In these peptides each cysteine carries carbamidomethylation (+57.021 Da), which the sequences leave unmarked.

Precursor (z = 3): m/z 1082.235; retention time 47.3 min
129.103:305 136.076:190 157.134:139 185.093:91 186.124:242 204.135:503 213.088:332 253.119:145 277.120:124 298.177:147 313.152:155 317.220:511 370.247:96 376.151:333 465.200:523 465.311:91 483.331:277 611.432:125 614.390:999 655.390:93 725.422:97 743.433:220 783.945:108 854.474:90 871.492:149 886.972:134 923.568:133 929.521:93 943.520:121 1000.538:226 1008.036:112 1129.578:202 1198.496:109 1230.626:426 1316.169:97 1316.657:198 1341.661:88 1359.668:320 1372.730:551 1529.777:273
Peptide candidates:
#1 ALGKLKPNTPFAATSSMGLETEEQEPSIIGK	almost certain, 99%
Modifications: none
Formula: C142H234N36O48S
Calculated monoisotopic mass: 3243.6697 Da
Backbone bonds with an ion: 16 of 30
Protein: Protein-glutamine gamma-glutamyltransferase E (TGM3, Q08188)
Organism: Homo sapiens
Measured neutral mass: 3243.683 Da
Peak annotations: 204.135 (y2) | 317.220 (y3) | 614.390 (y6) | 743.433 (y7) | 871.492 (y8) | 1000.538 (y9) | 1129.578 (y10) | 1230.626 (y11) | 1359.668 (y12) | 1529.777 (y14) | 370.247 (b4) | 483.331 (b5) | 611.432 (b6) | 923.568 (b9) | 655.390 (b13(2+)) | 886.972 (b18(2+)) | 943.520 (b19(2+)) | 1008.036 (b20(2+)) | 1316.169 (b25(2+)) | 129.103 (y1-H2O) | 186.124 (y2-H2O) | 725.422 (y7-H2O) | 1341.661 (y12-H2O) | 783.945 (b16-H2O(2+)) | 157.134 (a2) | 185.093 (int(PS)) | 298.177 (int(PSI)) | 313.152 (int(PNT))

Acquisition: Sample from Homo sapiens. enzyme=trypsin. Fragmentation | HCD.